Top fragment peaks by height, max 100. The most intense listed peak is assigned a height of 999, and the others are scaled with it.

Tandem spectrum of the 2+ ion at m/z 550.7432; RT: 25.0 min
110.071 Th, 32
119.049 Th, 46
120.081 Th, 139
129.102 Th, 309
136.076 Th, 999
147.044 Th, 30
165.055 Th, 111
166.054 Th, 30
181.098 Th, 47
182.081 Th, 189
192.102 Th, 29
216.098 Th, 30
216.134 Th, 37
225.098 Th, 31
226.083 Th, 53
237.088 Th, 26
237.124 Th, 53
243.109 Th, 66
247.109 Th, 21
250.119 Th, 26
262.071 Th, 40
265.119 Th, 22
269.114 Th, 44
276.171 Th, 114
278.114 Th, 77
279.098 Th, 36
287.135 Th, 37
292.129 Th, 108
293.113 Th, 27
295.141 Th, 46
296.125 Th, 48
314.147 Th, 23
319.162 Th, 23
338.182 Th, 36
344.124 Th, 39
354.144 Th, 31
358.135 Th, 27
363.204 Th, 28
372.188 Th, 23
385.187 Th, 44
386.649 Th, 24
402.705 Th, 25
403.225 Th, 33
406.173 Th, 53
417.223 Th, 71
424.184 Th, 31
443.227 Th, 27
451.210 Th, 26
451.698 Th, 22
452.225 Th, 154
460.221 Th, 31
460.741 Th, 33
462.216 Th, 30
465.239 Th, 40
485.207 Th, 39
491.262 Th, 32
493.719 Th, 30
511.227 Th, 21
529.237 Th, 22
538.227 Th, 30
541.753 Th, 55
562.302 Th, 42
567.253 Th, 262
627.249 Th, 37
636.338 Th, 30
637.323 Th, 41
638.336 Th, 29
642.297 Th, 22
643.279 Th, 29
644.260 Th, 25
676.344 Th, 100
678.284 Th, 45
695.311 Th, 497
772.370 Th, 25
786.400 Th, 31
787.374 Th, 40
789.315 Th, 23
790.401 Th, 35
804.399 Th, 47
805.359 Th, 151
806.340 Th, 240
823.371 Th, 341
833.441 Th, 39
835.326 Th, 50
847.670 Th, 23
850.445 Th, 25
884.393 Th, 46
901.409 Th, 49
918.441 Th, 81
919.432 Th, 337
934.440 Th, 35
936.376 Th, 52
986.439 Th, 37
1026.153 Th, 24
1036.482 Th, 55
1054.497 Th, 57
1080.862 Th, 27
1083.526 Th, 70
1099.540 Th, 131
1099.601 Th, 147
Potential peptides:
1. GGYQQDNRY, 0.99
Modifications: none; Molecular formula: C46H65N15O17; Calculated monoisotopic mass: 1099.4683 Da; Matched intensity: 45%; Bonds covered: 7 of 8; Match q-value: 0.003; Residues the ladder does not order: none
Fragment assignments:
mz,ion
136.076,imm Y
182.081,y1
250.119,a3
278.114,b3
292.129,YQ internal
338.182,y2
358.135,QDN internal
406.173,b4
452.225,y3
485.207,y7-NH3^2
493.719,y7^2
567.253,y4
678.284,y5-NH3
695.311,y5
805.359,y6-H2O
806.340,y6-NH3
823.371,y6
986.439,y7
Another precursor seems to contribute: FKSQANQNY/2 at m/z 550.26, with b2 276.171, y2 296.125, b3 363.204, y3 424.184, b4 491.262, y4 538.227, b5 562.302, b6 676.344, b7 804.399, b8 918.441

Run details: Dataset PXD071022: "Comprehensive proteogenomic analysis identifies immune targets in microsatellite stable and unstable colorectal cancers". Organism(s): Homo sapiens. Sample details: material: primary tumor tissue (colon); clinical group: colorectal adenocarcinoma; extract: HLA class I peptides (W6/32 immunoprecipitation). The peptides went into the measurement without being digested by a protease. Spectrometer: Orbitrap Ascend.